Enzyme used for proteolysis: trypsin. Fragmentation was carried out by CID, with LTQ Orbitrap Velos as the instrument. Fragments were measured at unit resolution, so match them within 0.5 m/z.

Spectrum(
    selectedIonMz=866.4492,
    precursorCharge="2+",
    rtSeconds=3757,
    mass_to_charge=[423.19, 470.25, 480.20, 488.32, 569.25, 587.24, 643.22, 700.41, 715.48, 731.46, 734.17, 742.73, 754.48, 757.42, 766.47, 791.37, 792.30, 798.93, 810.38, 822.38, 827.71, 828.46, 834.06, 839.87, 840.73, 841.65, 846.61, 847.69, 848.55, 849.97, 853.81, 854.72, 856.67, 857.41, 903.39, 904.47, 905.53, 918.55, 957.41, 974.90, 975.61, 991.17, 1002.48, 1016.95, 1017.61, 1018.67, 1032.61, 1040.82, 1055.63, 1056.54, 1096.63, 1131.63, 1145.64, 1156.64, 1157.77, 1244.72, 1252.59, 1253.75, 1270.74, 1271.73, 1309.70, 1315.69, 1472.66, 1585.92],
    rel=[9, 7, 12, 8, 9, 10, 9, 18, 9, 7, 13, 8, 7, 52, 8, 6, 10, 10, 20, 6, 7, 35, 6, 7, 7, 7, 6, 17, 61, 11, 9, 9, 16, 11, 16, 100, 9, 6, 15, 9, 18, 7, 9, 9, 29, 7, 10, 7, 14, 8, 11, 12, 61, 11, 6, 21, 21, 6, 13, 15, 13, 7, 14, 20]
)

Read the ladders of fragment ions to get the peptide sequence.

Precursor m/z 866.4492 at 2+ works out to 1730.884 Da neutral mass.

Starting from water plus a proton (19.018), the y series reads from the C-terminus:
y(n) 423.19: +404.17 = a gap, not read here
y(n) 480.20: +57.01 = G
y(n) 700.41: +220.21 = a mass that would fit G + Y
y(n) 757.42: +57.01 = G
y(n) 904.47: +147.05 = F
y(n) 1017.61: +113.14 = L/I
y(n) 1145.64: +128.03 = K/Q
y(n) 1244.72: +99.08 = V
y(n) 1315.69: +70.97 = A
Last y -> MH+ (whole peptide): 416.20 = a gap, not read here

Take a proton (1.007) as the start and read the b series from the N-terminus:
b(n) 488.32: +487.31 = a gap, not read here
b(n) 587.24: +98.92 = V
b(n) 715.48: +128.24 = K/Q
b(n) 828.46: +112.98 = L/I
b(n) 975.61: +147.15 = F
b(n) 1032.61: +57.00 = G
b(n) 1252.59: +219.98 = a mass that would fit G + Y
b(n) 1309.70: +57.11 = G
b(n) 1472.66: +162.96 = Y
b(n) 1585.92: +113.26 = L/I
Mass difference, last b ion to MH+ minus H2O: 127.96 = K/Q

Sequence with mass gaps: [416.20]AV(K/Q)LFG[219.98]GYL(K/Q). Leu and Ile weigh the same, so both are written L.

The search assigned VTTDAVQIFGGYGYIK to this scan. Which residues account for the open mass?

416.20 = VTTD (calculated 416.191)
219.98 = GY (calculated 220.085)
The peptide's calculated mass is 1730.888 Da.

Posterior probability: 0.99
Fragment matches: 423.19 -> y3, 470.25 -> b5-H2O, 480.20 -> y4, 488.32 -> b5, 569.25 -> b6-H2O, 587.24 -> b6, 700.41 -> y6, 715.48 -> b7, 757.42 -> y7, 766.47 -> y14++, 810.38 -> b8-H2O, 828.46 -> b8, 857.41 -> precursor-H2O++, 904.47 -> y8, 905.53 -> y8 13C, 975.61 -> b9, 1017.61 -> y9, 1018.67 -> y9 13C, 1032.61 -> b10, 1145.64 -> y10, 1244.72 -> y11, 1252.59 -> b12, 1253.75 -> b12 13C, 1309.70 -> b13, 1315.69 -> y12, 1472.66 -> b14, 1585.92 -> b15